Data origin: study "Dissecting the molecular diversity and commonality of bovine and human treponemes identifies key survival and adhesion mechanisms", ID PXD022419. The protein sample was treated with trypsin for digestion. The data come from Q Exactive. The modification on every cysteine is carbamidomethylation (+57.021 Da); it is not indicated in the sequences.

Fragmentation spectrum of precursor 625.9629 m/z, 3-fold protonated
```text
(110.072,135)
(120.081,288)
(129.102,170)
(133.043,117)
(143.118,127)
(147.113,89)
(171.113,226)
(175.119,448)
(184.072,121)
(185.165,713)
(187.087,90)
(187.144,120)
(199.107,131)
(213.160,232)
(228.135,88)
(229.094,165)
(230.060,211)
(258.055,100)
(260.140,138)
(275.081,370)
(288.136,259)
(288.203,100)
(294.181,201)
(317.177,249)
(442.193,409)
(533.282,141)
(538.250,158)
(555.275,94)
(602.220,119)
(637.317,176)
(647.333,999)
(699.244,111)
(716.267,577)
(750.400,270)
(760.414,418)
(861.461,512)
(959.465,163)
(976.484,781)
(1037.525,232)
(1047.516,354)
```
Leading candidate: CNPTENLADTINNMIR - 99%
Elemental formula: C75H126N24O28S2; Calculated monoisotopic mass: 1874.8615 Da; Share of listed intensity explained: 62%; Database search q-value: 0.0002; Protein match: Uncharacterized protein (TPE_0042, S5ZR86)
Explained peaks: 133.043 a(1), 171.113 PT-28 internal, 175.119 y(1), 199.107 PT internal, 228.135 NL internal, 229.094 NN internal, 258.055 b(2)-17, 275.081 b(2), 288.203 y(2), 442.193 NPTE internal, 533.282 y(4), 555.275 PTENL internal, 602.220 b(5), 647.333 y(5), 699.244 b(6)-17, 716.267 b(6), 760.414 y(6), 861.461 y(7), 959.465 y(8)-17, 976.484 y(8), 1047.516 y(9)
Likely also present: IVTWLVDEFK (2+), giving 147.113 y(1), 213.160 b(2), 294.181 y(2), 538.250 y(4), 637.317 y(5), 750.400 y(6), 1037.525 y(8)